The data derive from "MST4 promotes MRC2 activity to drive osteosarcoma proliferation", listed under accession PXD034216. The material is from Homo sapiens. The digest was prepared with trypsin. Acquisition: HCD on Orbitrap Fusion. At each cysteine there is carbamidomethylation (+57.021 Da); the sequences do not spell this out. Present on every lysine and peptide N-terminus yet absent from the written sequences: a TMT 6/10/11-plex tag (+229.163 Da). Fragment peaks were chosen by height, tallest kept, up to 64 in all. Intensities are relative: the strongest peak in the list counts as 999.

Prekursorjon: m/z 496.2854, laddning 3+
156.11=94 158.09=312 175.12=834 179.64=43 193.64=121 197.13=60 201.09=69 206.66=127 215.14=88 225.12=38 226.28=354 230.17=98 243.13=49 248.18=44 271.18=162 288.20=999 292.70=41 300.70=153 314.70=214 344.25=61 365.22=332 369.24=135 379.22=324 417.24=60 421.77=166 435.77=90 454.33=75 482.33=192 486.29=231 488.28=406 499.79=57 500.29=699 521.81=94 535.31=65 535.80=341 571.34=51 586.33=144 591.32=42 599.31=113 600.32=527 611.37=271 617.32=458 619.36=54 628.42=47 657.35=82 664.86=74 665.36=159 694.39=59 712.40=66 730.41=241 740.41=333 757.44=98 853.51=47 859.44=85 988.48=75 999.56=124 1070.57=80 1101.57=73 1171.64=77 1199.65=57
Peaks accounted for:
288.20,y2+
175.12,y1+
500.29,b6++
600.32,b8++
617.32,y5+
488.28,y4+
535.80,b7++
740.41,b4-NH3+
379.22,b4++
158.09,y1-NH3+
611.37,b3-NH3+
730.41,y6+
314.70,b3++
482.33,b2-NH3+
271.18,y2-NH3+
999.56,b6+
193.64,b1++
599.31,y5-H2O+
230.17,whole tag
757.44,b4+
435.77,b5++
215.14,internal-IE-CO
859.44,y7+
1171.64,a8+
988.48,y8+
1101.57,y9+
201.09,internal-EA
417.24,y3+
1199.65,b8+
243.13,internal-IE
591.32,b8-H2O++
225.12,internal-IE-H2O
Candidate sequences:
1. RIEELEAELR, 0.99
Elemental formula: C61[13C]4H112N17[15N]O21; Precursor error: -0.7 ppm; Explained intensity: 72%; Cleavages seen: 9 of 9; Protein match: Homer protein homolog 2 (HOMER2, Q9NSB8); Position in protein: 252-261; Neutral mass: 1485.834 Da